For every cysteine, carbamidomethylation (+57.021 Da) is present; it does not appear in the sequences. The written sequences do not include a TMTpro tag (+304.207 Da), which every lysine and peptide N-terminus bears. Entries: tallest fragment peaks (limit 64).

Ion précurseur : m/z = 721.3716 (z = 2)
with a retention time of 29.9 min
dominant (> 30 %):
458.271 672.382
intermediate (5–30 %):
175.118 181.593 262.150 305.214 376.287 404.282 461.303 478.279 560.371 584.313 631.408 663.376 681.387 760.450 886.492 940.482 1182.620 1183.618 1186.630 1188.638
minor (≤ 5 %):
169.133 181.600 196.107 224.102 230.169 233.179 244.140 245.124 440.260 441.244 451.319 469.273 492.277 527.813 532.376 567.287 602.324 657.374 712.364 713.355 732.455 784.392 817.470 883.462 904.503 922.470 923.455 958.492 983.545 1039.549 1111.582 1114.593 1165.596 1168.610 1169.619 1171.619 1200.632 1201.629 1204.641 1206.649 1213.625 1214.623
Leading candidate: VGVAEGS[+79.9663]PVSR, very strong, 99%
Molecular formula: C52[13C]7H102N15[15N]2O22P; Error: -0.8 ppm; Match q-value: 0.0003; Source protein: Protein unc-13 homolog D (Unc13d, B2RUP2); Residues: 143-153; Precursor neutral mass: 1440.729 Da; Order not shown by the fragments: P8-V9
Peaks accounted for:
prec-H3PO4(2+) 672.38
y4 458.27
y10-H3PO4 940.48
b1 404.28
b7-H3PO4 886.49
y6-H3PO4 584.31
b3 560.37
y1 175.12
b5 760.45
b4 631.41
y2 262.15
a1 376.29
b2 461.30
cleaved tag 305.21
y8-H3PO4 784.39
a3 532.38
y7-H3PO4 713.36
y4-NH3 441.24
y2-NH3 245.12
y9-H3PO4 883.46
y4-H2O 440.26
b6 817.47
y2-H2O 244.14
prec-H2O(2+) 712.36
b8-H3PO4 983.55
a5 732.46

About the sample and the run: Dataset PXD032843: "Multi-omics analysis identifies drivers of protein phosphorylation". The material is from Mus musculus. Conditions of this sample: strain: Collaborative Cross strains (mixed in multiplex); material: heart; treatment: fasted 6 hours; extract: Fe-NTA phosphopeptide enrichment; multiplexed samples: male and female mice of 58 Collaborative Cross strains plus pooled reference. Protease used: trypsin. These are HCD spectra.